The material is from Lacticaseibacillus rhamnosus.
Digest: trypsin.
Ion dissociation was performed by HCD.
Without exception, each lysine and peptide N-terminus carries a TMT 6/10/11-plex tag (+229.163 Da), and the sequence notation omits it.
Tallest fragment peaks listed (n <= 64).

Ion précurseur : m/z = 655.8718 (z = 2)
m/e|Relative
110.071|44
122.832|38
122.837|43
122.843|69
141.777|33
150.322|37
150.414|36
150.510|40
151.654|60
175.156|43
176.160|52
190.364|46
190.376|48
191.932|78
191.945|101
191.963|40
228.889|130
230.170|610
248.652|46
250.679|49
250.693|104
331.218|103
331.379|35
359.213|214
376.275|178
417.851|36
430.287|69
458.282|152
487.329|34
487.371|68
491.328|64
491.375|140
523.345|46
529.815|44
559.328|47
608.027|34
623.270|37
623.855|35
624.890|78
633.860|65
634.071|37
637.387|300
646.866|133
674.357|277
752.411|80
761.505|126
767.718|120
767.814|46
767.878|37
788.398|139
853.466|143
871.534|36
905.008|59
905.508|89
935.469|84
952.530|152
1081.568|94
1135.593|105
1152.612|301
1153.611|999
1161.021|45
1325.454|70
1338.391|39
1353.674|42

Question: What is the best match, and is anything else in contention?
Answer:
  EVTDNFK (prob. 0.99)

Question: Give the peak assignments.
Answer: y1 +K (376.28); y2 +F (523.35); y3 +N (637.39); y4 +D (752.41); y5 +T (853.47); y6 +V (952.53); b1 +E (359.21); b2 +V (458.28); b3 +T (559.33); b4 +D (674.36); b5 +N (788.40); b6 +F (935.47); a1 (331.22); a2 (430.29); precursor-H2O 2+ (646.87); tag ion (230.17)

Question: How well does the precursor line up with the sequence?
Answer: m/z (calc) = 655.8715; error = +0.5 ppm.

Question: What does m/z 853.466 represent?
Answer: That's y5 at m/z 853.466, in other words the last 5 residues (TDNFK), charge 1+.

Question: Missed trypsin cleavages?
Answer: None were missed.